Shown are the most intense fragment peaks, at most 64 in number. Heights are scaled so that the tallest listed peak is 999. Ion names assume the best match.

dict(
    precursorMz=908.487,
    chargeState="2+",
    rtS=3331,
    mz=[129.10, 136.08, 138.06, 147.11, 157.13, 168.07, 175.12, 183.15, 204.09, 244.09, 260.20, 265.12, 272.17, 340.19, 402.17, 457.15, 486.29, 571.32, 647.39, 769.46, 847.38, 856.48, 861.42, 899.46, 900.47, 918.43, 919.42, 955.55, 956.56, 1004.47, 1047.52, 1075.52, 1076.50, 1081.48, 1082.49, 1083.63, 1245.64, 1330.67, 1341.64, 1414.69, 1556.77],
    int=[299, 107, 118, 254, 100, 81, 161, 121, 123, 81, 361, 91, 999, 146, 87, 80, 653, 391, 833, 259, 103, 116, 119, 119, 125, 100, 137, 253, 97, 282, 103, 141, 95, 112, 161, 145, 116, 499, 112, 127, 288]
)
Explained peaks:
147.11  y1+
260.20  y2+
486.29  y4+
861.42  y7+
1047.52  y9+
1245.64  y11+
571.32  b5+
769.46  b7+
856.48  b8+
955.55  b9+
1083.63  b10+
1330.67  b12+
1556.77  b14+
129.10  y1-H2O+
340.19  internal PEI
Putative IDs:
* VRLSDVVSVQSC[+57.0215]PEIK, 0.99
Mods: carbamidomethylation on C12
Monoisotopic mass: 1814.9560 Da
Backbone bonds with an ion: 8 of 15
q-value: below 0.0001
From protein: vesicle-fusing ATPase (A0A7M7G6V3)
Residues: 92-107
Taxon: Nasonia vitripennis
Precursor neutral mass: 1814.959 Da
Residues the ladder does not order: V1-D5, S11-C12, P13-E14

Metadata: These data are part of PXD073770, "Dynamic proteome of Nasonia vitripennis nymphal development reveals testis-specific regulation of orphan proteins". In terms of species, the sample is from Nasonia vitripennis. Digested with trypsin. Mass spectrometer: Q Exactive HF.